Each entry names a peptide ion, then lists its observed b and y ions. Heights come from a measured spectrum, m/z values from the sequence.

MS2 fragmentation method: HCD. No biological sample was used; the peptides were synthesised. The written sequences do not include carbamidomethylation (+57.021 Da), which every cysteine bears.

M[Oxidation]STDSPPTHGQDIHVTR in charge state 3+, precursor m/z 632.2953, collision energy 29
175.119 30 y1
235.075 300 b2
256.651 30 y4^2
276.167 30 y2
313.193 50 y5^2
336.122 30 b3
375.235 40 y3
451.149 60 b4
463.246 30 y8^2
512.294 70 y4
531.776 80 y9^2
538.181 50 b5
582.299 30 y10^2
625.378 90 y5
630.826 160 y11^2
679.352 999 y12^2
722.868 500 y13^2
740.405 30 y6
780.382 320 y14^2
830.906 370 y15^2
868.464 20 y7
874.422 170 y16^2
925.485 110 y8
1062.544 30 y9
1163.592 20 y10
1260.644 40 y11

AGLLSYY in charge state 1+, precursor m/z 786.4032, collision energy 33
182.081 90 y1
242.150 999 b3
345.145 250 y2
355.234 80 b4
432.177 50 y3
442.266 130 b5
545.261 20 y4
605.329 20 b6

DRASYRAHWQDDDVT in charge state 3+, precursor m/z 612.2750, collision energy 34
110.071 10 Imm-H
120.066 220 y1
219.134 20 y2
272.135 20 b2
375.188 10 b6^2
479.236 190 b8^2
572.276 80 b9^2
636.305 70 b10^2
693.819 140 b11^2
751.332 270 b12^2
808.845 999 b13^2
858.380 30 b14^2

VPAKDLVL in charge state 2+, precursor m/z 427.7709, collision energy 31
132.102 569 y1
197.128 100 b2
231.170 90 y2
256.147 50 b5^2
268.166 20 b3
312.689 260 b6^2
378.237 709 y7^2
396.261 30 b4
511.287 170 b5
587.376 100 y5
624.372 999 b6
658.413 200 y6
723.440 120 b7
755.466 260 y7

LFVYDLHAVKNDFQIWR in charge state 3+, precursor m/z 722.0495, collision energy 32
175.119 170 y1
261.160 759 b2
360.228 50 b3
361.198 40 y2
474.282 30 y3
480.253 30 b8^2
553.791 40 y8^2
602.341 50 y4
638.844 90 y10^2
707.373 290 y11^2
708.370 80 b12^2
749.409 190 y5
763.915 300 y12^2
821.428 210 y13^2
864.436 60 y6
902.960 699 y14^2
952.494 999 y15^2
959.499 40 b8
978.479 220 y7
1026.029 280 y16^2
1106.574 300 y8
1205.643 160 y9
1276.680 230 y10

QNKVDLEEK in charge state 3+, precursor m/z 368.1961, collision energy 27
147.113 984 y1
259.645 136 y4^2
276.155 772 y2
293.153 30 b5^2
371.204 45 b3
405.198 999 y3
430.740 197 y7^2
478.738 106 b8^2
487.761 151 y8^2
518.282 741 y4
585.299 61 b5
633.309 863 y5
732.377 303 y6

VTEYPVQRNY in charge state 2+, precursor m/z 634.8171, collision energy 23
182.081 20 y1
201.123 350 b2
296.124 40 y2
330.166 480 b3
388.706 330 y6^2
452.225 140 y3
470.238 290 y7^2
493.229 260 b4
534.759 90 y8^2
544.280 60 b9^2
580.284 100 y4
585.283 100 y9^2
590.282 20 b5
679.352 50 y5
689.350 20 b6
776.405 999 y6
817.409 20 b7
939.468 230 y7
973.510 20 b8
1068.511 200 y8
1169.559 50 y9

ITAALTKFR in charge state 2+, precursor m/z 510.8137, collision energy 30
175.119 220 y1
215.139 380 b2
286.176 80 b3
322.187 80 y2
332.711 110 y5^2
357.213 190 b4
368.229 230 y6^2
403.748 609 y7^2
450.282 100 y3
454.272 869 y8^2
470.297 30 b5
551.330 460 y4
664.414 350 y5
735.451 370 y6
806.488 999 y7
907.536 410 y8

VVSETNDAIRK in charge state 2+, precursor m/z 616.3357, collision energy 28
147.113 20 y1
199.144 270 b2
286.176 50 b3
303.214 40 y2
409.230 40 y7^2
415.219 20 b4
416.298 20 y3
473.751 30 y8^2
487.335 80 y4
517.267 549 y9^2
566.801 220 y10^2
602.362 40 y5
716.405 110 y6
745.336 20 b7
817.453 210 y7
929.457 10 b9
946.495 110 y8
1033.527 999 y9
1085.559 20 b10
1132.596 50 y10

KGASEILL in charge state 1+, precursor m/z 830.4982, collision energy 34
186.124 30 b2
245.186 60 y2
257.161 210 b3
344.193 150 b4
473.235 729 b5
586.320 999 b6
699.404 549 b7

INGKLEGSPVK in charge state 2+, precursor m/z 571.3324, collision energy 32
147.113 430 y1
228.134 220 b2
246.181 40 y2
285.156 70 b3
343.234 250 y3
413.251 70 b4
429.258 70 y8^2
430.266 60 y4
448.745 50 b9^2
457.769 260 y9^2
487.287 310 y5
498.280 20 b10^2
514.790 999 y10^2
526.335 90 b5
616.330 400 y6
655.377 60 b6
712.399 20 b7
729.414 849 y7
799.431 150 b8
857.509 110 y8
914.531 599 y9
995.552 70 b10
1028.573 220 y10